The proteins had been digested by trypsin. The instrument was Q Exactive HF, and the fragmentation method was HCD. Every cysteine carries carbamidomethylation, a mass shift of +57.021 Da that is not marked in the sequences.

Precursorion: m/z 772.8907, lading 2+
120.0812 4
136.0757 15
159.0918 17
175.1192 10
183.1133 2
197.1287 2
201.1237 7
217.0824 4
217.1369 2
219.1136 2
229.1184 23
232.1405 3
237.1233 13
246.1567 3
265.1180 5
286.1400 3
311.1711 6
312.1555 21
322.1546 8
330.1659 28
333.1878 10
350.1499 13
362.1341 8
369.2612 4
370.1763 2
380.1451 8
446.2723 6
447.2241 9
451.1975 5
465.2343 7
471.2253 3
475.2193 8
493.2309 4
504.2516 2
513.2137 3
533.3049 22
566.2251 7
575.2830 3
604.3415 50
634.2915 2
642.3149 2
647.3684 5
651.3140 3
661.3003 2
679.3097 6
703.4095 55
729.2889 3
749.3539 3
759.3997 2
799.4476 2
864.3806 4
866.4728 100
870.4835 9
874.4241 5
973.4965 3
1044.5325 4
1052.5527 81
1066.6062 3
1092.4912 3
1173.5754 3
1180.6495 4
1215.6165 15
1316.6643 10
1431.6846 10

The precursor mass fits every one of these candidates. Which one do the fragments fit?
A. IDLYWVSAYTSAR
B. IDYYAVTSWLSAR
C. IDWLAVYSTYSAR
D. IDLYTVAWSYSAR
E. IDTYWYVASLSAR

It's E: IDTYWYVASLSAR.

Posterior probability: 99%
Peak identities:
136.0757: Imm-Y
159.0918: Imm-W
175.1192: y1
201.1237: a2
217.0824: int DT
229.1184: b2
237.1233: int TY-CO
246.1567: y2
265.1180: int TY
312.1555: b3-H2O
322.1546: int YW-CO
330.1659: b3
333.1878: y3
350.1499: int YW
362.1341: int DTY-H2O
380.1451: int DTY
446.2723: y4
451.1975: int TYW
465.2343: a4
475.2193: b4-H2O
493.2309: b4
513.2137: int YWY
533.3049: y5
566.2251: int DTYW
604.3415: y6
651.3140: a5
661.3003: b5-H2O
679.3097: b5
703.4095: y7
866.4728: y8
1052.5527: y9
1215.6165: y10
1316.6643: y11
1431.6846: y12